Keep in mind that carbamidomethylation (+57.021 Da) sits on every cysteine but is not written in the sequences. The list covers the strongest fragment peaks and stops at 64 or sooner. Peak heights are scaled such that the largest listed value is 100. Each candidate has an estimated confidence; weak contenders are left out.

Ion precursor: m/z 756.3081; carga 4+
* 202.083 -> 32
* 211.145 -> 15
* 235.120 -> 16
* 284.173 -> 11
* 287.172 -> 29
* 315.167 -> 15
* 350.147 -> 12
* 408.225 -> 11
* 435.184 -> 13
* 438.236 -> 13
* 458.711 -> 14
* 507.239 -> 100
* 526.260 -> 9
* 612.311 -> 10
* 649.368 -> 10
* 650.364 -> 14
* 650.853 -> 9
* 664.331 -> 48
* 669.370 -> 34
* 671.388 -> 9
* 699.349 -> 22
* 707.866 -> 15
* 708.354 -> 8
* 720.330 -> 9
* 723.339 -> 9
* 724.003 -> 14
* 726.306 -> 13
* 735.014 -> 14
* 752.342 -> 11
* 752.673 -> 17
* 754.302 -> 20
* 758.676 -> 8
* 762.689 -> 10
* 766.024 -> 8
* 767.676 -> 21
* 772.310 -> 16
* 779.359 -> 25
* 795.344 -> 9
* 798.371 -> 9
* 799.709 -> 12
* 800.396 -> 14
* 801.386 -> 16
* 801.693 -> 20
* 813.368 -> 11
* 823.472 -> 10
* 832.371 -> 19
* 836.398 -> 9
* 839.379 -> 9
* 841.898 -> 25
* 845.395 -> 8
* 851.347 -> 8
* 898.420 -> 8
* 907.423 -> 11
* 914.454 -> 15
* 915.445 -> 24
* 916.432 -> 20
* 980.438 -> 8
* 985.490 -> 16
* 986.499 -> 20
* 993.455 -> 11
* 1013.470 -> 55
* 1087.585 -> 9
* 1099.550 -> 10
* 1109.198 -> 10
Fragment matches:
| m/z | ion |
|---|---|
| 438.236 | y4 |
| 664.331 | y6 |
| 779.359 | y7 |
| 458.711 | y8++ |
| 1013.470 | y9 |
| 507.239 | y9++ |
| 612.311 | y11++ |
| 202.083 | b3 |
| 315.167 | b4 |
| 526.260 | b6-H3PO4 |
| 287.172 | a4 |
| 350.147 | internal PHD |
Leading candidate: SGGLQT(+79.97)PECLS(+79.97)REGS(+79.97)PIPHDPEFGSK (confidence 85%); or something else (confidence 15%)
Mods: phosphorylation on T6, phosphorylation on S11 and phosphorylation on S15
Theoretical neutral mass: 3021.2018 Da
Bond coverage: 8 of 25
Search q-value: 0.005
From protein: Forkhead box protein K1 (FOXK1, P85037)
Observed mass: 3021.203 Da
Stretches of unproven order: S1-G3, Q5-S15, P16-I17, P21-E22, F23-K26

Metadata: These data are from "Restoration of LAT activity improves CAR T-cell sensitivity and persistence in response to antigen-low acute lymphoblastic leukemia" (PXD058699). The sample under study is from Homo sapiens. Conditions of this sample: strain: Jurkat (CD22BBz CAR clone) co-incubated with NALM6; material: cells; time: 15 min co-incubation; extract: phosphopeptides (TiO2 and Fe-NTA enrichment); fraction: high pH fraction 11. Digestion enzyme: trypsin. Instrument: Q Exactive HF-X; fragmentation: HCD.